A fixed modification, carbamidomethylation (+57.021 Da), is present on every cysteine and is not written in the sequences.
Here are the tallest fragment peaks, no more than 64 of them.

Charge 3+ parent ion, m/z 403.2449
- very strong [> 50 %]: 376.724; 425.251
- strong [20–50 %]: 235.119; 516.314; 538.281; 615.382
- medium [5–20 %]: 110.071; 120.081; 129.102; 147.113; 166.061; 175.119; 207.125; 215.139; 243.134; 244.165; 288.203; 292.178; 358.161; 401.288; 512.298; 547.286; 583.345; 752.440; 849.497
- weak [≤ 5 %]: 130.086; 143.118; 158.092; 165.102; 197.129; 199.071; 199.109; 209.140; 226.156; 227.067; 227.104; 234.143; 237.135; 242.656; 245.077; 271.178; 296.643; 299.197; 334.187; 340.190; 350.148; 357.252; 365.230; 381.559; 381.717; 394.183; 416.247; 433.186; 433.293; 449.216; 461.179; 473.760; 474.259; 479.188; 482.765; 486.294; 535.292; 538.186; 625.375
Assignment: KHVFLPELPK - high, 90%
Modifications: none; Elemental formula: C59H94N14O13; Monoisotopic mass: 1206.7125 Da; Precursor mass error: +0.3 ppm; Intensity explained: 16%; Backbone bonds with an ion: 7 of 9; From protein: Chromosome alignment-maintaining phosphoprotein 1 (Champ1, Q8K327); Position in protein: 546-555; Taxon: Mus musculus; Precursor neutral mass: 1206.713 Da; Order not fixed by the main ion series: K1-V3
Annotated peaks:
| m/z | ion |
|---|---|
| 147.113 | y1 |
| 244.165 | y2 |
| 357.252 | y3 |
| 486.294 | y4 |
| 583.345 | y5 |
| 292.178 | y5(2+) |
| 365.230 | b3 |
| 512.298 | b4 |
| 625.375 | b5 |
| 129.102 | y1-H2O |
| 130.086 | y1-NH3 |
| 226.156 | y2-H2O |
| 110.071 | imm. H |
| 120.081 | imm. F |
Probably co-isolated: LEDPHVDIIR/3 at m/z 402.89, with y1 175.119, b2 243.134, y2 288.203, b3 358.161, y3 401.288, y4 516.314, y5 615.382, y6 752.440, y7 849.497

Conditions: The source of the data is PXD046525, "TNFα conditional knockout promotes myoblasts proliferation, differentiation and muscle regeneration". Organism of origin: Mus musculus. The study asks how loss of TNFα in muscle affects myoblast differentiation and which proteins in the TNFα pathway change. Primary myoblasts from floxed control and TNFα conditional knockout mice were differentiated for 2 days, and their nuclear and cytoplasmic proteins were profiled separately. Nuclear/cytoplasmic protein kit extraction, sonication, acetone precipitation, trypsin digestion, DTT/IAA; nanoLC (EASY-nLC 1200, 25 cm C18, 90 min gradient) on Orbitrap Exploris 480 with FAIMS (-45/-65 V), DDA top-25 HCD. Sample details: material: primary myoblasts; genotype: floxed control (Tnf flox); time: 2 days differentiation; extract: nuclear protein fraction. Digestion was done with trypsin. MS/MS on Orbitrap Exploris 480, fragmentation by HCD.